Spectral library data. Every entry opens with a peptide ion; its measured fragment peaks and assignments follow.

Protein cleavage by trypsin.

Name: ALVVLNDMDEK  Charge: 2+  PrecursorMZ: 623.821
86.097	993	L/I immonium
101.071	157	?
104.053	428	M immonium
110.072	200	?
120.081	389	?
129.102	673	y(1)-H2O+
130.086	131	y(1)-NH3+
136.076	288	?
143.118	146	?
147.113	328	y(1)+
157.134	695	a(2)+
169.133	150	?
171.149	232	internal-VV-CO
173.128	343	?
175.119	177	?
177.102	473	?
185.128	890	b(2)+
187.144	999	?
199.143	139	internal-VV
201.123	224	?
205.098	416	?
215.139	440	?
217.118	158	?
233.096	162	?
243.134	118	?
284.197	484	b(3)+
307.143	300	?
390.166	161	?
391.177	120	?
405.196	183	?
583.289	129	?
751.293	321	y(6)+
809.385	547	?
828.389	178	?
845.401	119	?
864.372	528	y(7)+
910.437	230	?
963.446	438	y(8)+
1005.438	109	?
1062.515	215	y(9)+
Reliability: 99%

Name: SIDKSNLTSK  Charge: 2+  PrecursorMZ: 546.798
84.081	259	K-NH3 immonium
86.097	259	L/I immonium
101.071	67	?
110.071	83	?
129.066	136	?
129.102	839	y(1)-H2O+
130.065	45	?
130.086	192	y(1)-NH3+
131.081	39	?
132.080	92	?
147.112	388	y(1)+
158.092	85	?
159.092	68	?
173.128	999	a(2)+
175.119	180	?
186.087	112	?
187.086	97	?
201.123	240	b(2)+
218.149	76	?
234.144	133	y(2)+
244.129	42	internal-DK
246.180	86	?
260.139	349	?
288.132	119	?
302.153	185	?
335.187	82	y(3)+
446.741	189	y(8)++
482.314	115	?
503.282	40	y(9)++
514.278	143	?
528.313	92	?
537.271	79	?
537.778	92	?
582.776	67	?
618.295	115	?
649.347	177	y(6)+
666.805	84	?
675.321	255	?
777.443	85	y(7)+
892.468	341	y(8)+
Reliability: 99%

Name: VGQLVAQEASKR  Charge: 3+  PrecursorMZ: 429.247
101.071	120	Q immonium
110.072	101	?
120.081	274	?
129.102	432	a(2)+
130.086	102	?
136.076	340	?
143.118	255	?
147.113	207	?
157.133	281	?
167.056	125	?
171.113	233	?
175.119	263	y(1)+
183.113	87	?
185.128	212	?
185.165	148	?
186.087	127	?
191.118	249	?
201.123	101	?
242.150	85	?
244.166	111	?
262.122	348	?
273.141	125	?
288.203	82	?
341.016	83	?
344.223	83	?
359.028	999	?
393.220	107	?
395.212	85	y(7)++
400.228	126	?
444.749	89	y(8)++
501.285	162	y(9)++
537.318	81	?
565.309	116	?
572.322	182	y(5)-H2O+
574.354	103	?
593.830	108	y(11)++
638.362	272	?
671.393	208	?
687.430	119	?
789.421	150	y(7)+
Reliability: 99%